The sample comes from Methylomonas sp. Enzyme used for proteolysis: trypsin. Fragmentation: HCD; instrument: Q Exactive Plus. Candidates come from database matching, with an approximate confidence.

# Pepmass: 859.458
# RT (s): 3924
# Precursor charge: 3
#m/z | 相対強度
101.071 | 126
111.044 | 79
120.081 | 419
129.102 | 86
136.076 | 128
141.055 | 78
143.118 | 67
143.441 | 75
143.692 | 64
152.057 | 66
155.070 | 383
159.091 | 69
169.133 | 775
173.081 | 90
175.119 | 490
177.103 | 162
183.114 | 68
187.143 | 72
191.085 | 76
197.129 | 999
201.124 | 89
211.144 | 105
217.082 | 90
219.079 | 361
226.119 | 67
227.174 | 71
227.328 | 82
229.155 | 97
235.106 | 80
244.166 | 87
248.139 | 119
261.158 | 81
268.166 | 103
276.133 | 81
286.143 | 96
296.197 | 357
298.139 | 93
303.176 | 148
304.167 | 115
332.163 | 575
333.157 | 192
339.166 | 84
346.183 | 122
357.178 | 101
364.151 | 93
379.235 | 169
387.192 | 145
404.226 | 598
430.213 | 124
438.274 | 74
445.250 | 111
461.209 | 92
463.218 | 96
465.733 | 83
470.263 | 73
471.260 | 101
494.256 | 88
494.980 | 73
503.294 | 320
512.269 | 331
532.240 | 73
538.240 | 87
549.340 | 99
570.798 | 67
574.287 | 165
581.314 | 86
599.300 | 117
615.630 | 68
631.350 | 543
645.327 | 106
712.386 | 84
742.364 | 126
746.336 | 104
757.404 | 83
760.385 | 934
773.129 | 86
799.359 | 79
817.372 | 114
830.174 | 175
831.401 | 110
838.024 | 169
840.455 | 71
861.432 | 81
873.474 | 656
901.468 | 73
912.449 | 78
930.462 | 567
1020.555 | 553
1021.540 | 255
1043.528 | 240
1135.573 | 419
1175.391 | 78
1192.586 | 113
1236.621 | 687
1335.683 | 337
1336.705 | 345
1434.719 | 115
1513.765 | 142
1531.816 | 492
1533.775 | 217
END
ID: M(+15.99)ALLEADVALPVVTDFIEQVTQR selected as M+2
Posterior probability: 0.99
Elemental formula: C114H188N28O37S | Matched intensity: 67% | Backbone bonds with an ion: 18 of 22 | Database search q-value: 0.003
Labelled peaks: imm. Q at 101.071, imm. F at 120.081, int. PV-CO at 169.133, y1 at 175.119, int. VT-H2O at 183.114, a2 at 191.085, int. PV at 197.129, int. VT at 201.124, int. LP at 211.144, int. TD at 217.082, b2 at 219.079, int. LL at 227.174, int. FI at 261.158, b3-CH4SO at 268.166, int. PVV at 296.197, y2 at 303.176, a3 at 304.167, b3 at 332.163, int. EQV-H2O at 339.166, int. EQV at 357.178, int. TDF at 364.151, y3-NH3 at 387.192, y3 at 404.226, b4 at 445.250, int. VTDF at 463.218, int. IEQV at 470.263, y4 at 503.294, int. PVVTD at 512.269, b5 at 574.287, y5 at 631.350, b6 at 645.327, y13-H2O(2+) at 757.404, y6 at 760.385, y7 at 873.474, b9-H2O at 912.449, b9 at 930.462, y8 at 1020.555, b10 at 1043.528, y9 at 1135.573, y10 at 1236.621, y11 at 1335.683, y13 at 1531.816